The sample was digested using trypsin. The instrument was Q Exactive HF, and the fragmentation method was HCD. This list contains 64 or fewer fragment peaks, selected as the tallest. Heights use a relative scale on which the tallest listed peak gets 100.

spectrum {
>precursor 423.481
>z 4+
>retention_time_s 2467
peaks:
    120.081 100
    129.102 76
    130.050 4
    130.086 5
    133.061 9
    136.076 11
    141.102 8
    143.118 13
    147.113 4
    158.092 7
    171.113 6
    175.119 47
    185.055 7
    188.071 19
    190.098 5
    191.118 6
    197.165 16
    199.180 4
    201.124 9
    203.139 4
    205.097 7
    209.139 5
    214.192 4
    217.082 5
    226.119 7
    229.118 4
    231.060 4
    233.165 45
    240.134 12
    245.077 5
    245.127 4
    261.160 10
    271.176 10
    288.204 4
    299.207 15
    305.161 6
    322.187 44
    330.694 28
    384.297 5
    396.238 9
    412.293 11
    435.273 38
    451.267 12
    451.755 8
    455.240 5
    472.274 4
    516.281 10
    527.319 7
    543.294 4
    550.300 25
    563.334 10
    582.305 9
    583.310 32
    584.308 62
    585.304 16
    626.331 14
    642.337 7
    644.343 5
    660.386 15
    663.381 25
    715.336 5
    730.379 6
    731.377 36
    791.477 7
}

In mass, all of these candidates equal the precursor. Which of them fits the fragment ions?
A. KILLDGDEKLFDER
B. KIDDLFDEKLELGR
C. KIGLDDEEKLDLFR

The answer is C, KIGLDDEEKLDLFR. Count of matched b and y ions: 2 for A, 2 for B and 11 for C.

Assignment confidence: 99%
Fragment matches:
- imm(F), 120.081
- b3-H2O^2+, 141.102
- y1-NH3, 158.092
- y1, 175.119
- a2, 214.192
- b3, 299.207
- y2-NH3, 305.161
- y2, 322.187
- a4, 384.297
- y6^2+, 396.238
- b4, 412.293
- y3, 435.273
- y7-H2O^2+, 451.755
- y8-H2O^2+, 516.281
- b5, 527.319
- y4, 550.300
- b6, 642.337
- y5, 663.381
- y6, 791.477